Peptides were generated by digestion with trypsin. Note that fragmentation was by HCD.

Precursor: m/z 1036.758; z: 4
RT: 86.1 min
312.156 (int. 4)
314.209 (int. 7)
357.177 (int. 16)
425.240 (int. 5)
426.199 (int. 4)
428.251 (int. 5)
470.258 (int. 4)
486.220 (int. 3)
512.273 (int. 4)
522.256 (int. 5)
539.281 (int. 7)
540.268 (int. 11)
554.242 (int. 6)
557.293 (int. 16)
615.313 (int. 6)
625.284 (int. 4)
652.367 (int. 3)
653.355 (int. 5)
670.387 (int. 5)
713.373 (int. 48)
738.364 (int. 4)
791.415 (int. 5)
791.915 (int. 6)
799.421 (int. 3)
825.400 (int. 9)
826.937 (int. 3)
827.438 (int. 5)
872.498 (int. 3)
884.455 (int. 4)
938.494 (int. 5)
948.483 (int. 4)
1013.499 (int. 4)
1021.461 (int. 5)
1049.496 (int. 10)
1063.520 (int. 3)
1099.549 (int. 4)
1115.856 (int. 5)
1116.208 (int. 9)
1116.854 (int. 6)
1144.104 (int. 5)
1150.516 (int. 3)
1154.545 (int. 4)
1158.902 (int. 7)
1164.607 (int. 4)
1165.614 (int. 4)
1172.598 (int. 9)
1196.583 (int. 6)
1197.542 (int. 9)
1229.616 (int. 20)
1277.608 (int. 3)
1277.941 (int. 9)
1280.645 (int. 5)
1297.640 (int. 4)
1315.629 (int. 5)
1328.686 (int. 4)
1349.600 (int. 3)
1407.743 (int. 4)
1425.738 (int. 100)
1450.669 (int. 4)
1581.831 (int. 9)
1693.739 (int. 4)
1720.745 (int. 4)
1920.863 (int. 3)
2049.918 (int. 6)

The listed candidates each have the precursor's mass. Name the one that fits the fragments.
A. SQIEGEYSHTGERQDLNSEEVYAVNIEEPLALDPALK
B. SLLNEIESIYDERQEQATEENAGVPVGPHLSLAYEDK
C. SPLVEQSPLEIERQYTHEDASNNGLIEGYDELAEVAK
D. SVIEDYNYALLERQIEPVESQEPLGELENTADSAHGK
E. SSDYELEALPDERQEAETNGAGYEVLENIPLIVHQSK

B, peptide SLLNEIESIYDERQEQATEENAGVPVGPHLSLAYEDK.

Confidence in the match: 99%
Peak identities: b3+ at 314.209; int. LNE at 357.177; b4+ at 428.251; int. LLNE at 470.258; int. NEIE at 486.220; b5-H2O+ at 539.281; b5-NH3+ at 540.268; y4+ at 554.242; b5+ at 557.293; y11++ at 615.313; y5+ at 625.284; b6-H2O+ at 652.367; b6-NH3+ at 653.355; b6+ at 670.387; y13++ at 713.373; y6+ at 738.364; y15++ at 791.415; y15++ iso1 at 791.915; b7+ at 799.421; y7+ at 825.400; y16++ at 826.937; y16++ iso1 at 827.438; y8+ at 938.494; y18++ at 948.483; y20++ at 1063.520; y30+++ at 1115.856; y10+ at 1172.598; y32+++ at 1196.583; y11+ at 1229.616; y12+ at 1328.686; y13-H2O+ at 1407.743; y13+ at 1425.738; y15+ at 1581.831